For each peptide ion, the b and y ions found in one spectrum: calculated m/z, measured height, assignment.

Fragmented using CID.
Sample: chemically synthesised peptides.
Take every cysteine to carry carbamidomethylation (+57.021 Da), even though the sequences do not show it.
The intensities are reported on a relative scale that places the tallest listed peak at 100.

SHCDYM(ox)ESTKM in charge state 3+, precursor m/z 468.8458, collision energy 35
(150.058 8) y(1)
(190.104 1) y(3)^2
(193.068 1) b(3)^2
(225.098 3) b(2)
(233.620 1) y(4)^2
(278.153 9) y(2)
(298.141 3) y(5)^2
(332.113 8) b(5)^2
(371.659 27) y(6)^2
(379.201 14) y(3)
(385.129 4) b(3)
(405.631 100) b(6)^2
(453.191 31) y(7)^2
(466.233 1) y(4)
(470.152 1) b(7)^2
(500.156 21) b(4)
(513.668 16) b(8)^2
(564.192 4) b(9)^2
(590.720 4) y(9)^2
(595.276 62) y(5)
(628.240 60) b(10)^2
(659.249 2) y(10)^2
(663.219 34) b(5)
(742.311 7) y(6)
(810.255 6) b(6)
(939.297 1) b(7)
(1026.329 1) b(8)
(1127.377 7) b(9)

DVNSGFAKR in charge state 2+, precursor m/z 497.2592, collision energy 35
(175.119 9) y(1)
(215.103 20) b(2)
(261.163 1) y(4)^2
(289.674 3) y(5)^2
(303.214 7) y(2)
(329.146 12) b(3)
(333.190 15) y(6)^2
(374.251 20) y(3)
(410.203 1) b(8)^2
(416.178 8) b(4)
(439.746 100) y(8)^2
(473.199 2) b(5)
(521.319 19) y(4)
(578.341 60) y(5)
(620.267 3) b(6)
(665.373 60) y(6)
(691.305 3) b(7)
(779.416 71) y(7)
(819.400 1) b(8)
(878.484 1) y(8)

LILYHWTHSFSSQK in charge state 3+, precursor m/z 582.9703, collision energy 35
(225.121 2) y(4)^2
(227.175 100) b(2)
(275.171 2) y(2)
(340.259 17) b(3)
(342.172 4) y(6)^2
(362.203 5) y(3)
(413.734 4) b(6)^2
(449.235 13) y(4)
(461.225 10) y(8)^2
(464.258 5) b(7)^2
(503.323 10) b(4)
(532.787 29) b(8)^2
(554.265 47) y(9)^2
(576.303 10) b(9)^2
(596.304 12) y(5)
(640.382 16) b(5)
(649.838 8) b(10)^2
(683.336 54) y(6)
(693.354 9) b(11)^2
(736.870 9) b(12)^2
(800.899 12) b(13)^2
(820.395 15) y(7)
(826.461 6) b(6)
(921.442 31) y(8)
(927.509 9) b(7)
(1064.568 3) b(8)
(1107.522 13) y(9)
(1151.600 1) b(9)
(1244.581 1) y(10)

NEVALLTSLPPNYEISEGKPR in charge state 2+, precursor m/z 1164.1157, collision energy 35
(343.161 1) b(3)
(400.267 1) y(3)
(414.198 1) b(4)
(457.288 1) y(4)
(527.282 2) b(5)
(586.331 1) y(5)
(640.366 3) b(6)
(645.328 1) y(11)^2
(673.363 1) y(6)
(693.854 1) y(12)^2
(741.414 2) b(7)
(750.396 1) y(13)^2
(786.447 1) y(7)
(828.446 1) b(8)
(844.436 1) y(15)^2
(900.978 1) y(16)^2
(915.489 1) y(8)
(941.530 3) b(9)
(957.520 1) y(17)^2
(993.039 1) y(18)^2
(1038.583 1) b(10)
(1077.060 1) b(20)^2
(1078.553 1) y(9)
(1192.596 1) y(10)
(1249.679 1) b(12)
(1289.648 3) y(11)
(1386.701 100) y(12)
(1412.742 1) b(13)
(1499.785 7) y(13)
(1541.785 1) b(14)
(1586.817 7) y(14)
(1654.869 1) b(15)
(1687.865 8) y(15)
(1741.901 1) b(16)
(1800.949 2) y(16)
(1870.943 1) b(17)
(1914.033 1) y(17)
(1927.965 1) b(18)
(1985.070 1) y(18)

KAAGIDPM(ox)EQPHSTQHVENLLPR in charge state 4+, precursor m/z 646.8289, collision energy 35
(200.139 1) b(2)
(221.145 1) b(5)^2
(271.176 1) b(3)
(272.172 3) y(2)
(326.522 1) y(8)^3
(327.184 2) b(7)^2
(328.198 1) b(4)
(369.209 1) y(9)^3
(371.216 1) y(6)^2
(385.256 2) y(3)
(420.751 1) y(7)^2
(431.208 1) b(12)^3
(431.902 1) y(11)^3
(441.282 4) b(5)
(460.219 1) b(13)^3
(465.223 1) b(9)^2
(489.280 4) y(8)^2
(498.340 3) y(4)
(509.939 4) y(13)^3
(536.588 2) b(15)^3
(553.309 3) y(9)^2
(556.309 16) b(6)
(582.274 14) b(16)^3
(595.639 5) y(15)^3
(603.833 3) y(10)^2
(612.383 11) y(5)
(615.297 12) b(17)^3
(653.362 1) b(7)
(658.311 3) b(18)^3
(677.002 45) y(17)^3
(696.325 5) b(19)^3
(715.344 7) y(18)^3
(715.879 7) y(12)^2
(734.020 4) b(20)^3
(740.348 2) b(14)^2
(741.425 18) y(6)
(764.405 20) y(13)^2
(795.725 100) y(21)^3
(800.397 3) b(8)
(804.378 9) b(15)^2
(819.404 22) y(22)^3
(828.434 1) y(14)^2
(840.494 7) y(7)
(872.907 10) b(16)^2
(892.956 3) y(15)^2
(922.441 1) b(17)^2
(929.440 2) b(9)
(977.553 1) y(8)
(1015.000 8) y(17)^2
(1057.498 1) b(10)
(1072.513 3) y(18)^2
(1105.611 1) y(9)
(1157.566 1) y(20)^2
(1206.659 1) y(10)
(1291.610 1) b(12)
(1293.691 1) y(11)

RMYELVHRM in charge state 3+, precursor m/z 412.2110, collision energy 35
(150.058 3) y(1)
(222.113 20) y(3)^2
(226.110 1) b(3)^2
(271.647 19) y(4)^2
(288.149 6) b(2)
(290.631 4) b(4)^2
(306.159 9) y(2)
(328.189 19) y(5)^2
(347.173 5) b(5)^2
(392.710 3) y(6)^2
(396.707 5) b(6)^2
(443.218 100) y(3)
(451.212 13) b(3)
(465.237 4) b(7)^2
(474.242 1) y(7)^2
(539.762 1) y(8)^2
(542.287 46) y(4)
(543.287 19) b(8)^2
(580.255 57) b(4)
(655.371 7) y(5)
(693.339 49) b(5)
(784.413 1) y(6)
(792.407 6) b(6)
(929.466 1) b(7)
(947.477 1) y(7)
(1078.517 1) y(8)

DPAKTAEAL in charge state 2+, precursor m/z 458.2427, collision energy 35
(132.102 7) y(1)
(203.139 28) y(2)
(213.087 12) b(2)
(257.137 1) b(5)^2
(284.124 16) b(3)
(292.656 1) b(6)^2
(332.182 6) y(3)
(352.203 2) y(7)^2
(357.177 6) b(7)^2
(392.695 57) b(8)^2
(400.729 33) y(8)^2
(403.219 3) y(4)
(412.219 12) b(4)
(504.266 11) y(5)
(513.267 3) b(5)
(584.304 15) b(6)
(632.361 24) y(6)
(703.398 29) y(7)
(713.346 60) b(7)
(784.384 100) b(8)
(800.451 1) y(8)

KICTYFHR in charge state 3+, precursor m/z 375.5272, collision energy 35
(156.593 10) y(2)^2
(175.119 25) y(1)
(230.127 28) y(3)^2
(242.186 3) b(2)
(252.136 2) b(4)^2
(312.178 70) y(2)
(362.182 3) y(5)^2
(402.217 4) b(3)
(407.202 2) b(6)^2
(442.198 57) y(6)^2
(459.246 100) y(3)
(475.731 8) b(7)^2
(498.740 87) y(7)^2
(503.265 35) b(4)
(622.310 10) y(4)
(666.328 21) b(5)
(723.357 10) y(5)
(813.396 2) b(6)
(883.388 1) y(6)

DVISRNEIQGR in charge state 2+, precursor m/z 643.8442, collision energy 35
(215.103 2) b(2)
(232.140 2) y(2)
(286.164 1) b(5)^2
(328.187 1) b(3)
(343.185 2) b(6)^2
(358.688 1) y(6)^2
(360.199 3) y(3)
(407.706 1) b(7)^2
(415.219 1) b(4)
(436.738 2) y(7)^2
(464.248 1) b(8)^2
(473.283 15) y(4)
(480.254 2) y(8)^2
(528.278 4) b(9)^2
(536.797 4) y(9)^2
(556.788 1) b(10)^2
(571.320 3) b(5)
(586.331 100) y(10)^2
(602.326 3) y(5)
(685.363 2) b(6)
(716.369 9) y(6)
(814.405 13) b(7)
(872.470 1) y(7)
(927.489 6) b(8)
(959.502 1) y(8)
(1055.548 8) b(9)
(1072.586 1) y(9)
(1112.569 4) b(10)

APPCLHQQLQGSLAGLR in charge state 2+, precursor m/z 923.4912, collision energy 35
(266.150 1) b(3)
(288.203 1) y(2)
(345.224 4) y(3)
(401.233 1) y(8)^2
(416.262 4) y(4)
(426.181 3) b(4)
(523.266 1) b(9)^2
(529.346 5) y(5)
(539.265 9) b(5)
(587.295 1) b(10)^2
(616.378 5) y(6)
(654.363 8) y(12)^2
(659.322 1) b(12)^2
(673.399 20) y(7)
(676.324 17) b(6)
(751.383 1) b(14)^2
(779.893 2) b(15)^2
(790.920 6) y(14)^2
(801.458 22) y(8)
(804.382 13) b(7)
(836.435 2) b(16)^2
(839.446 100) y(15)^2
(887.973 73) y(16)^2
(932.441 3) b(8)
(1042.600 24) y(10)
(1045.525 13) b(9)
(1170.659 34) y(11)
(1173.583 15) b(10)
(1230.605 4) b(11)
(1307.718 38) y(12)
(1317.637 4) b(12)
(1420.802 6) y(13)
(1430.721 4) b(13)
(1501.758 5) b(14)
(1558.779 2) b(15)
(1580.833 26) y(14)
(1671.864 7) b(16)
(1677.885 21) y(15)